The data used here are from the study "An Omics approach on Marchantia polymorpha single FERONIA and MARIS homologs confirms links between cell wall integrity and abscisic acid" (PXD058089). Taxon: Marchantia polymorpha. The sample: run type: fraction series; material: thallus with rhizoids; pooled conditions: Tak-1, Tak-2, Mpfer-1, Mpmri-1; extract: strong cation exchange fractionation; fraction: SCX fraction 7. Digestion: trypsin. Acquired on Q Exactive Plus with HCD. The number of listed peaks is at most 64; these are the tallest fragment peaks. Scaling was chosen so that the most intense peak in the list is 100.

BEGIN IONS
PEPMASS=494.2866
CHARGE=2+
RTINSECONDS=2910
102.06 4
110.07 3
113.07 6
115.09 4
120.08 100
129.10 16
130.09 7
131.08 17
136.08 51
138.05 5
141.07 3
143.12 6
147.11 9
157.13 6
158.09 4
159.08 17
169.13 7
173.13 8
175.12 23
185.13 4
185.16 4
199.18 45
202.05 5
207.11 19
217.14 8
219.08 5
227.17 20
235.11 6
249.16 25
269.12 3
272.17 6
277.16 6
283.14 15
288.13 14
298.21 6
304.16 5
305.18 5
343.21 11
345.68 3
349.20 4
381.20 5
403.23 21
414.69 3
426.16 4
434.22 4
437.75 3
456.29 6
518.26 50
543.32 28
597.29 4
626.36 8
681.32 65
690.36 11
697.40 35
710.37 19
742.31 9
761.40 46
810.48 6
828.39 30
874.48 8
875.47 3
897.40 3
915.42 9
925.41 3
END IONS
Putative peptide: ILAM(ox)SLAPR
Probability correct: 99%
Cleavages seen: 8 of 8
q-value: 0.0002
Protein match: Methyltransferase (AXG93_3791s1070, A0A176WNM5)
Species: Marchantia polymorpha
Measured neutral mass: 986.559 Da
What each peak is: 158.09 [y1-NH3]; 175.12 [y1]; 199.18 [a2]; 227.17 [b2]; 272.17 [y2]; 298.21 [b3]; 343.21 [y3]; 345.68 [y6 2+]; 349.20 [y7-CH4SO 2+]; 381.20 [y7 2+]; 437.75 [y8 2+]; 456.29 [y4]; 543.32 [y5]; 626.36 [y6-CH4SO]; 690.36 [y6]; 697.40 [y7-CH4SO]; 761.40 [y7]; 810.48 [y8-CH4SO]; 874.48 [y8]
Apparently also in the isolation window: ASFYDVER (2+, m/z 493.73): 159.08 [b2]; 304.16 [y2]; 403.23 [y3]; 518.26 [y4]; 681.32 [y5]; 828.39 [y6]; 915.42 [y7]